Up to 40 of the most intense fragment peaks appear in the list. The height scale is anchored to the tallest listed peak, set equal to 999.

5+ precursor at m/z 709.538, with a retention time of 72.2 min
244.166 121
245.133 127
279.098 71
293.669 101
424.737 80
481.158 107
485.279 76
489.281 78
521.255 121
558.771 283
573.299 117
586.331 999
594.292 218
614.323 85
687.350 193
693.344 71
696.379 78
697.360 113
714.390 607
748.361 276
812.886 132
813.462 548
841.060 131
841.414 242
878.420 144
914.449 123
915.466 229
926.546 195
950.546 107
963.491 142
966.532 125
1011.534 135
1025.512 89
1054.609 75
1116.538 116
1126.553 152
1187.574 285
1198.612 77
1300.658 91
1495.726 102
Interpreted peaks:
* 244.166 = y2
* 573.299 = y5
* 424.737 = y7^2+
* 963.491 = y8
* 1126.553 = y9
* 1495.726 = y13
* 748.361 = y13^2+
* 914.449 = y16^2+
* 693.344 = y18^3+
* 245.133 = b2
What it could be: {"MLSDYDWINAEKHLFGQPNSAYDFKTNNPK": "90%"}
Calculated mass: 3542.6565 Da; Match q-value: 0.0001; Neutral mass: 3542.654 Da; Residues the ladder does not order: M1-L2, S3-K12, H13-L14, F15-Q17, P18-A21, F24-K25, T26-N28, P29-K30

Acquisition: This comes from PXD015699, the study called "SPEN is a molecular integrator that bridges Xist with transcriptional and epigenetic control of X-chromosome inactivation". Species sampled: Mus musculus. Experimental condition: material: nuclear extract; extract: GFP-trap immunoprecipitate. Proteolysis was carried out with trypsin. Which instrument and fragmentation? Q Exactive HF-X and HCD.